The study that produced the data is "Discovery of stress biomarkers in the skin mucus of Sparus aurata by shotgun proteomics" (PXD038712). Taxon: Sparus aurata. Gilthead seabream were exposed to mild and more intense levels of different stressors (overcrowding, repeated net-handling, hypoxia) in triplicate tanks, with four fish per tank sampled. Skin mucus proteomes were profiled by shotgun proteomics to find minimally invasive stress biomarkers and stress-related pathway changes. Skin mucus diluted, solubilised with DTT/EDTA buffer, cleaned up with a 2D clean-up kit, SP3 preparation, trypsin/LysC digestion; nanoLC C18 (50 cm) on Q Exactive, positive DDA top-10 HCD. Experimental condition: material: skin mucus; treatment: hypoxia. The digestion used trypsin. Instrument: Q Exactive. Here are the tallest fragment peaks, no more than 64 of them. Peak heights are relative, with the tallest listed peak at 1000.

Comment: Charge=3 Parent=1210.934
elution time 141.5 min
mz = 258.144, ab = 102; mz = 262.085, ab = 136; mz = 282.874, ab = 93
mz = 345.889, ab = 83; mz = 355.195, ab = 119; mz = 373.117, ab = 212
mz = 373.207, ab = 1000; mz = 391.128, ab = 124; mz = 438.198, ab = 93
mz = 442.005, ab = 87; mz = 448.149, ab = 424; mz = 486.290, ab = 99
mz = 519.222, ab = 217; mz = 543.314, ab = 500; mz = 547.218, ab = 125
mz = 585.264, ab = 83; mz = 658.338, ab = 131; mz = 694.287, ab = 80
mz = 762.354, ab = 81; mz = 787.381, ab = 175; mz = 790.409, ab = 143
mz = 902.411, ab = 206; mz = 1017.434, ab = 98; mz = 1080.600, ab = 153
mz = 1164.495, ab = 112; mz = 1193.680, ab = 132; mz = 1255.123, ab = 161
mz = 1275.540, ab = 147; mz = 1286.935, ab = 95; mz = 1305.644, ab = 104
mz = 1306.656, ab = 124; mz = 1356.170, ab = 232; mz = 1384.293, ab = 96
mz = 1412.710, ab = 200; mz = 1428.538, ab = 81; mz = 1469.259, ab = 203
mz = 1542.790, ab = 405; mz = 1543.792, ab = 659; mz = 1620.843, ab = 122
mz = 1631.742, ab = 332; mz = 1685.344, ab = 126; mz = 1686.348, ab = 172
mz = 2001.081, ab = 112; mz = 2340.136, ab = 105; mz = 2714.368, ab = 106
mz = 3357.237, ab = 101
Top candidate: C[Carbamidomethyl]TEGVFLLTTSPRPVLVEPLEQFDDEDGLPEK
Conf.: 99%
Close rivals: n/a
Modifications: carbamidomethylation on C1; Backbone bonds with an ion: 18 of 31; Protein match: Splicing factor proline/glutamine-rich (sfpq, A0A671YVS8); Location: 417-448; Measured neutral mass: 3629.780 Da; Order taken from the database: C1-T2, S11-E18, P19-Q22, P30-K32
Fragment annotation: {"373.21": "y3", "486.29": "y4", "543.31": "y5", "658.34": "y6", "787.38": "y7", "902.41": "y8", "1017.43": "y9", "1164.50": "y10", "1631.74": "y14", "1255.12": "y22++", "1305.64": "y23++", "1356.17": "y24++", "1412.71": "y25++", "1469.26": "y26++", "1542.79": "y27++", "1620.84": "y29++", "1685.34": "y30++", "262.09": "b2", "391.13": "b3", "448.15": "b4", "547.22": "b5", "694.29": "b6", "258.14": "y2-H2O", "355.20": "y3-H2O", "1275.54": "y11-NH3", "373.12": "b3-H2O", "519.22": "a5"}